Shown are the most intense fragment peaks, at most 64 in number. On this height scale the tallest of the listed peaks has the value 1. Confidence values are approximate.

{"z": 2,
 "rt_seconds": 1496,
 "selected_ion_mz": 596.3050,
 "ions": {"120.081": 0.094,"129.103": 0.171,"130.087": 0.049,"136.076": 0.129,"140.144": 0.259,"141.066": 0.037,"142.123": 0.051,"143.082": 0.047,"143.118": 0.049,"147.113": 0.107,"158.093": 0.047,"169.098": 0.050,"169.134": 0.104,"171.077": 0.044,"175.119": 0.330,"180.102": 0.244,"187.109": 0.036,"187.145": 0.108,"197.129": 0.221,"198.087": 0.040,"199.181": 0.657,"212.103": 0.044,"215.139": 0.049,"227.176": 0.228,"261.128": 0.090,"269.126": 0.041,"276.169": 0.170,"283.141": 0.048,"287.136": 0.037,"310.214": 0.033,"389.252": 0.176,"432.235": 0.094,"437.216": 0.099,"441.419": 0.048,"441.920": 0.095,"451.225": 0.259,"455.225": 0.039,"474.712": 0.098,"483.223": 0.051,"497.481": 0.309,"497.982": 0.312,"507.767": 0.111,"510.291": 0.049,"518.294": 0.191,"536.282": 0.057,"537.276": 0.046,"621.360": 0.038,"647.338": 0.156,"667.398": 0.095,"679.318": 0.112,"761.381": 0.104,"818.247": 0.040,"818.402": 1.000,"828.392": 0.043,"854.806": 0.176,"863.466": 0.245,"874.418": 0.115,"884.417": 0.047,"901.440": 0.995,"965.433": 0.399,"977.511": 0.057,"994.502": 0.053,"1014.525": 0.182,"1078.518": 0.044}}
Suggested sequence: ILM[+15.9949]GNEELTR
Estimated confidence: firm
Modifications: oxidation on M3 | Chemical formula: C49H86N14O18S | Monoisotopic mass: 1190.5965 Da | Precursor mass error: -0.9 ppm | Matched intensity: 54% | Cleavages seen: 9 of 9 | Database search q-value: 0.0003 | Protein: THO complex subunit 1 (THOC1, Q96FV9) | Precursor neutral mass: 1190.595 Da | Residues the ladder does not order: none
Fragment matches:
ion	m/z
y1	175.119
y2	276.169
y3	389.252
y4	518.294
y5	647.338
y6	761.381
y7	818.402
y8	965.433
y8²⁺	483.223
y9	1078.518
b2	227.176
y1-NH3	158.093
y8-CH4SO	901.440
y8-CH4SO²⁺	451.225
y8-NH3²⁺	474.712
y9-CH4SO	1014.525
b3-CH4SO	310.214
a2	199.181

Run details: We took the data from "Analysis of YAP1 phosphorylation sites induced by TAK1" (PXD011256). The biological source of the sample is Homo sapiens. Sample details: strain: HEK293T; material: cells; genotype: Flag-YAP with HA-TAK1 overexpression; extract: anti-Flag immunoprecipitate (YAP). Enzyme used for proteolysis: trypsin. Measured on LTQ Orbitrap Elite (HCD).